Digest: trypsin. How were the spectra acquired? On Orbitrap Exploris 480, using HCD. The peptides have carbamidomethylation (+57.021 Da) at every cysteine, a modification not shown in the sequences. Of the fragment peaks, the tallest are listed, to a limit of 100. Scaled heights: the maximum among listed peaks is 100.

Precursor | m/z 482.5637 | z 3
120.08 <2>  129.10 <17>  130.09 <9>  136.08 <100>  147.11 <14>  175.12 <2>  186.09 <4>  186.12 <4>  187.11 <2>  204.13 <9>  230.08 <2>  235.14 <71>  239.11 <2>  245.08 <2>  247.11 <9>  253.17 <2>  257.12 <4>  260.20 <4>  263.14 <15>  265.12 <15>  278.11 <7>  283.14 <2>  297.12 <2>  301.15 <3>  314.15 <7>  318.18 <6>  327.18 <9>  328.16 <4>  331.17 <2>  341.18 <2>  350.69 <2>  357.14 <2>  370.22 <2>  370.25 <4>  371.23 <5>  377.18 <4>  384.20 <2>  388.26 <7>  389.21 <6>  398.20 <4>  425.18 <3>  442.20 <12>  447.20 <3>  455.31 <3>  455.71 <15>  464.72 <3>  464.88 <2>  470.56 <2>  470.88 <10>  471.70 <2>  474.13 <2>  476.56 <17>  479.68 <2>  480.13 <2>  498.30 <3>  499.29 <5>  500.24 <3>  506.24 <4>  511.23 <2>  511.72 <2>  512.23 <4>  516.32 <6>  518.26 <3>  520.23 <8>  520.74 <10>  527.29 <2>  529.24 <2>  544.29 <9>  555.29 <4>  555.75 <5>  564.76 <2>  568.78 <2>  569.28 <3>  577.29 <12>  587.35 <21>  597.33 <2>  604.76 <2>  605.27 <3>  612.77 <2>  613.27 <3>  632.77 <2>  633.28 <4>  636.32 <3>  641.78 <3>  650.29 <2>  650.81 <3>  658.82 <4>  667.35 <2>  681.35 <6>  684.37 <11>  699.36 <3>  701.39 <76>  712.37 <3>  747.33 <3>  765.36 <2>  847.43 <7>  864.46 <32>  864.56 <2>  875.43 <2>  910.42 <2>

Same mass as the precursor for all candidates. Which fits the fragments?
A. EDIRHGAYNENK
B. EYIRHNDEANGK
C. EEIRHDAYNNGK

EYIRHNDEANGK, option B.

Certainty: near certain
Explained peaks:
- 147.11: y1
- 204.13: y2
- 318.18: y3
- 389.21: y4
- 518.26: y5
- 633.28: y6
- 747.33: y7
- 520.74: y9^2+
- 577.29: y10^2+
- 658.82: y11^2+
- 699.36: b5
- 464.72: b7^2+
- 529.24: b8^2+
- 564.76: b9^2+
- 650.29: b11^2+
- 129.10: y1-18
- 130.09: y1-17
- 186.12: y2-18
- 187.11: y2-17
- 301.15: y3-17
- 500.24: y5-18
- 512.23: y9-17^2+
- 568.78: y10-17^2+
- 544.29: b4-18
- 681.35: b5-18
- 341.18: b5-18^2+
- 398.20: b6-18^2+
- 910.42: b7-18
- 455.71: b7-18^2+
- 520.23: b8-18^2+
- 555.75: b9-18^2+
- 612.77: b10-18^2+
- 641.78: b11-17^2+
- 265.12: a2
- 476.56: precursor-18^3+
- 136.08: imm. Y
- 613.27: b10-18^2+ 13C